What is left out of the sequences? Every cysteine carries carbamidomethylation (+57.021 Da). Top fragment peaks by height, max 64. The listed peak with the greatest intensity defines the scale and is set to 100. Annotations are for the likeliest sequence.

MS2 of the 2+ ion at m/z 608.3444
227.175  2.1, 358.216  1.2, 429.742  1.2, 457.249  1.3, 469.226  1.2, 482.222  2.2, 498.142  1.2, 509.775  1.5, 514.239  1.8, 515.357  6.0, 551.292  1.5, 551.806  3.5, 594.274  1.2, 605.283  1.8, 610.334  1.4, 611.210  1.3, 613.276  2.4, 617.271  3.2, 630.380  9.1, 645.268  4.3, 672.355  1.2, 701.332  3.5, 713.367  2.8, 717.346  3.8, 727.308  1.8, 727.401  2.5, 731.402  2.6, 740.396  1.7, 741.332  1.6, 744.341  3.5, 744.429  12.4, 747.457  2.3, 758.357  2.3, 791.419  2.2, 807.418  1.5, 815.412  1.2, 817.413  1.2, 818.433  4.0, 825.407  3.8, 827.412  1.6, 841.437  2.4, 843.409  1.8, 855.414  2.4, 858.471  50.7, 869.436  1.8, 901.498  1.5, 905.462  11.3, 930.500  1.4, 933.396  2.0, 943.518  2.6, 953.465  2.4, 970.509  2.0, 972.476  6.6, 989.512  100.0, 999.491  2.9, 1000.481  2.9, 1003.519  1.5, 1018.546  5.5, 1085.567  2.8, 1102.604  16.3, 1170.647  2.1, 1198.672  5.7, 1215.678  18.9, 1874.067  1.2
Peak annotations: 227.18 b2, 358.22 b3, 429.74 y8++, 515.36 y5, 551.81 y10++, 630.38 y6, 701.33 b6, 727.40 y7-NH3, 741.33 b7-NH3, 744.43 y7, 758.36 b7, 841.44 y8-NH3, 858.47 y8, 953.47 b9-NH3, 970.51 b9, 972.48 y9-NH3, 989.51 y9, 1085.57 y10-NH3, 1102.60 y10, 1215.68 precursor
Proposed peptide: ILMNNDGIVVK [0.99]
Chemical formula: C53H94N14O16S | Calculated mass: 1214.6693 Da | Matched intensity: 70% | Observed mass: 1214.674 Da | Cleavage: one end was not made by the enzyme | Residues the ladder does not order: I8-V9, V10-K11

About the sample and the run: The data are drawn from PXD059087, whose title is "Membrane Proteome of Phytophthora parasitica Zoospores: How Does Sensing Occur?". Organism(s): Phytophthora nicotianae. The digesting enzyme was trypsin. Acquisition instrument: timsTOF Pro.